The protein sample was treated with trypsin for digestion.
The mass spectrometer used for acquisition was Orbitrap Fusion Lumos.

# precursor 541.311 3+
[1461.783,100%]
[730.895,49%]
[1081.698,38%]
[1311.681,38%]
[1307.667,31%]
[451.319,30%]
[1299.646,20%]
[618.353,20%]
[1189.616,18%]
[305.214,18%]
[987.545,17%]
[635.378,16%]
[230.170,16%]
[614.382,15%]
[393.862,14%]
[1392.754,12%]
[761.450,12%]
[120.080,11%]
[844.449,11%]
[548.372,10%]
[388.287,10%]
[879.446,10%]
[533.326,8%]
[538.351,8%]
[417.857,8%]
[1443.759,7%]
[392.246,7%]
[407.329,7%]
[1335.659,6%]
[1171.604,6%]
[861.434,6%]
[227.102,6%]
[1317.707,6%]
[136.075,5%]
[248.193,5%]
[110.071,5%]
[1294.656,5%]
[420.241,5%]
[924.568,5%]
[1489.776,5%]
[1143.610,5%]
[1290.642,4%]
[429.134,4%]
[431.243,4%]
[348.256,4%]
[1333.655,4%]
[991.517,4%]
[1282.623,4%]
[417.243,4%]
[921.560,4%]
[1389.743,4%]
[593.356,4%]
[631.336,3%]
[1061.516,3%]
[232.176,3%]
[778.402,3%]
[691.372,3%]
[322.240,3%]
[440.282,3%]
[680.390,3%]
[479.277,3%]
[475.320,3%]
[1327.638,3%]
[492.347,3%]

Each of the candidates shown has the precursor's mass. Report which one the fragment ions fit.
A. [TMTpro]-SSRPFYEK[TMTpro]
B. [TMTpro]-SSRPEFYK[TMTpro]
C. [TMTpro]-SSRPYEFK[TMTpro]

The peptide is [TMTpro]-SSRPEFYK[TMTpro] (B).

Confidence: confident
Fragment ions: 451.319 y1, 614.382 y2, 761.450 y3, 987.545 y5, 392.246 b1, 479.277 b2, 635.378 b3, 431.243 b5(2+), 1171.604 b7, 618.353 b3-NH3, 844.449 b5-NH3, 991.517 b6-NH3, 1143.610 a7, 120.080 immonium F, 136.075 immonium Y, 305.214 cleaved tag